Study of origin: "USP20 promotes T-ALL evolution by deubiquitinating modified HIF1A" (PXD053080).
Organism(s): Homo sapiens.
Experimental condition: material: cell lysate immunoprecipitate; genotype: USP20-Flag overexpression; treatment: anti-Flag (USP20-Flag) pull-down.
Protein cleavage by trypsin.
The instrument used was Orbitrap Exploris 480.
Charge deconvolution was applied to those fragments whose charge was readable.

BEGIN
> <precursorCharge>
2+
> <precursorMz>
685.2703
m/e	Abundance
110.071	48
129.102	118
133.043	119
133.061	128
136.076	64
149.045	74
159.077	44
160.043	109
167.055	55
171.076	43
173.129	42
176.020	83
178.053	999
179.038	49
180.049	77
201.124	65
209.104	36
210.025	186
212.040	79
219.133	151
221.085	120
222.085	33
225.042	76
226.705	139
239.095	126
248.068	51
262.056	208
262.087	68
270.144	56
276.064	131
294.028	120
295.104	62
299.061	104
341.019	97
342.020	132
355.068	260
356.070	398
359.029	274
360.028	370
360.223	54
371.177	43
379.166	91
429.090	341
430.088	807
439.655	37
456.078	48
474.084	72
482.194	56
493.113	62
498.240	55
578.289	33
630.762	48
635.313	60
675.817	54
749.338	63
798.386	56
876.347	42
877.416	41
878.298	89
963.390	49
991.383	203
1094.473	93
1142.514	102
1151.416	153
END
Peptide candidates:
1. DC(cam)GC(cam)KPC(cam)IC(cam)TV (confidence 0.99)
Modifications: carbamidomethylation on C2, carbamidomethylation on C4, carbamidomethylation on C7 and carbamidomethylation on C9
Share of listed intensity explained: 17%
Bonds covered: 6 of 10
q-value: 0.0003
Precursor neutral mass: 1368.526 Da
Termini: one end was not made by the enzyme
Residues whose order the peaks leave open: D1-C2, G3-C4, P6-C7, T10-V11
Peak identities:
* 219.133 = y2
* 379.166 = y3
* 749.338 = y6
* 877.416 = y7
* 1094.473 = y9
* 276.064 = b2
* 493.113 = b4
* 878.298 = b7
* 439.655 = b7++
* 991.383 = b8
* 1151.416 = b9
* 201.124 = y2-H2O
* 248.068 = a2
* 963.390 = a8
* 133.043 = immonium C(cam)